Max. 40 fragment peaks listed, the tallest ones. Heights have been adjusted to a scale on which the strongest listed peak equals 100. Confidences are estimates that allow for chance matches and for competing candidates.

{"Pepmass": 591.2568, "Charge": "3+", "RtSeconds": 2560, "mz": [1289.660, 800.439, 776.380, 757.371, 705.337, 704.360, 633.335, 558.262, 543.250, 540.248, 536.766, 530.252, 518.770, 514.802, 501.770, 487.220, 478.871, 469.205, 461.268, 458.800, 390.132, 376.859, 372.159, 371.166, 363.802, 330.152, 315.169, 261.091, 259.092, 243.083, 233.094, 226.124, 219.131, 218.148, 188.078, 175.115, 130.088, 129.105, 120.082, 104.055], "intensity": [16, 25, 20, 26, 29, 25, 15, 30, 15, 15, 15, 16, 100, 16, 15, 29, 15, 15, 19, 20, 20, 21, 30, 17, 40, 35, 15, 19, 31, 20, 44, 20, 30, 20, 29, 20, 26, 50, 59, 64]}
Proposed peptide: MEEMEEAFAAGDKDAK
Est. probability: 90%
Molecular formula: C73H114N18O29S2 | Calculated monoisotopic mass: 1770.7441 Da | Bonds covered: 5 of 15 | From protein: RNA polymerase sigma factor SigA (sigA, Q8NPA3) | Position in protein: 227-242 | Organism: Corynebacterium glutamicum
Fragment annotation:
104.055 Imm-M
120.082 Imm-F
130.088 y(1)-NH3
218.148 y(2)
233.094 a(2)
243.083 b(2)-H2O
261.091 b(2)
315.169 y(3)-H2O
390.132 b(3)
461.268 y(4)
704.360 y(7)
757.371 y(8)-H2O

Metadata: The sample is from Corynebacterium glutamicum ATCC 13032. Sample conditions: strain: ATCC 13032; genotype: wild type; material: cells; medium: glucose minimal medium; time: late exponential phase; treatment: regular iron; dose: 36 µM iron. The proteins had been digested by trypsin. The mass spectrometer was TripleTOF 6600.